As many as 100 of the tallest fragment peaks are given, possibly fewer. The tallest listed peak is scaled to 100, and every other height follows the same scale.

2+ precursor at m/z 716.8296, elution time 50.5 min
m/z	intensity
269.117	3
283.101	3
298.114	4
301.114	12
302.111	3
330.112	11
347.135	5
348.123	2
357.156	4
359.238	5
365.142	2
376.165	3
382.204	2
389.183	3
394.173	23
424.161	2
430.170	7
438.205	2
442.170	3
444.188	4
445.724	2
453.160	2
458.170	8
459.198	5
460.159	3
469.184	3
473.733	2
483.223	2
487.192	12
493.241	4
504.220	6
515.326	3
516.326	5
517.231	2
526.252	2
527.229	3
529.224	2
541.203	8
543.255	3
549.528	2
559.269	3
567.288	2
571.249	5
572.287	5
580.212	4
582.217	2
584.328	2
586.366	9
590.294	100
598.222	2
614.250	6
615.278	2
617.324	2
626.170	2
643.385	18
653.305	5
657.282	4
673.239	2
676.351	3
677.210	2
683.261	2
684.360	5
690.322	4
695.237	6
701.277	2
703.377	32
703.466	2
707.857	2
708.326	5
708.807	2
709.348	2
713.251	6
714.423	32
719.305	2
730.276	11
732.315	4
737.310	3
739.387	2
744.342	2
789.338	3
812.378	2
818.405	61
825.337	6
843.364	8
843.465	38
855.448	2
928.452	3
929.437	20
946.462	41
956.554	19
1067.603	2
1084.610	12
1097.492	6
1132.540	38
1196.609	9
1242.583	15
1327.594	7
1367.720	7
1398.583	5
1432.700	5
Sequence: DGQWQDLPVC[+57.0215]SK
Reliability: confident, 99%
Mods: carbamidomethylation on C10
Precursor error: -0.4 ppm
Explained intensity: 54%
Peaks accounted for:
394.17  y3
493.24  y4
590.29  y5
703.38  y6
818.41  y7
946.46  y8
473.73  y8^2
1132.54  y9
301.11  b3
487.19  b4
730.28  b6
843.36  b7
376.17  y3-H2O
572.29  y5-H2O
928.45  y8-H2O
929.44  y8-NH3
1242.58  y10-H2O
283.10  b3-H2O
469.18  b4-H2O
598.22  b5-NH3
713.25  b6-NH3
459.20  a4
347.14  internal VC[+57.0215]S
357.16  internal PVC[+57.0215]
430.17  internal WQD
444.19  internal PVC[+57.0215]S
543.26  internal WQDL
Probable co-eluting peptide: EAM[+15.9949]QLEAGAGVAIR (2+, m/z 716.37): b3 348.12, y3 359.24, y5 515.33, y6 586.37, y7 643.39, y8 714.42, b7 789.34, y9 843.47, y10 956.55, y11 1084.61

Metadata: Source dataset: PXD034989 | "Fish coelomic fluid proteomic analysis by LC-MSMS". Proteins were subjected to digestion with trypsin. Instrument: timsTOF Pro.